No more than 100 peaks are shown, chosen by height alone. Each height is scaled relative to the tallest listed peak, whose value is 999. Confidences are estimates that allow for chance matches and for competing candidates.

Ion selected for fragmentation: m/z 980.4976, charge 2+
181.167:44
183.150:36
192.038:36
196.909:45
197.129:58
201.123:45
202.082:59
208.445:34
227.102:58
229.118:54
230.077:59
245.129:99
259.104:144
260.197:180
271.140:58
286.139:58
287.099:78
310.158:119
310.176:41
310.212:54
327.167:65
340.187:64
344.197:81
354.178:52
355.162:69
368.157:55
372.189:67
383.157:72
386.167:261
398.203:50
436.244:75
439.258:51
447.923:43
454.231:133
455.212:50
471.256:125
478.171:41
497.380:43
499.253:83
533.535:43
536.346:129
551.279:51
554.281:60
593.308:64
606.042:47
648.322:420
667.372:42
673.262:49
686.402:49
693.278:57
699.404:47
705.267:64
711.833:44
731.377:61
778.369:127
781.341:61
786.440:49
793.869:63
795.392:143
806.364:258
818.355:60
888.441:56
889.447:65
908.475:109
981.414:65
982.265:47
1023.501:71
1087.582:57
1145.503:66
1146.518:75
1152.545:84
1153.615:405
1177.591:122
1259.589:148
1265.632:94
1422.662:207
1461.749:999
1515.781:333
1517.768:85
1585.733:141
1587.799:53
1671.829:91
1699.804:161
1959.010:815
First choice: VGNDIPVLEDLFPDTSTK (confidence 99%)
PTMs: none
Chemical formula: C87H138N20O31
Calculated monoisotopic mass: 1958.9837 Da
Error: -1.6 ppm
Matched intensity: 33%
Backbone bonds with an ion: 10 of 17
Species: Saccharomyces cerevisiae
Precursor neutral mass: 1958.981 Da
Stretches of unproven order: V1-N3, P6-V7, P13-D14, T15-K18
What each peak is: 271.14 is b3 | 287.10 is int. GND | 310.21 is int. IPV | 368.16 is b4-18 | 386.17 is b4 | 436.24 is y4 | 439.26 is int. PVLE | 471.26 is a5 | 499.25 is b5 | 554.28 is int. PVLED | 648.32 is y6 | 667.37 is int. PVLEDL | 731.38 is y13^2 | 778.37 is y7-17 | 795.39 is y7 | 908.48 is y8 | 1023.50 is y9 | 1152.55 is y10 | 1265.63 is y11 | 1461.75 is y13

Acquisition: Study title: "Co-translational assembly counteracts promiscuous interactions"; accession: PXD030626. Taxonomy: Saccharomyces cerevisiae. Recorded for this sample: material: affinity pull-down eluate. For digestion, trypsin was used. Mass spectrometer used: Orbitrap Fusion Lumos. Charge deconvolution was applied to those fragments whose charge was readable.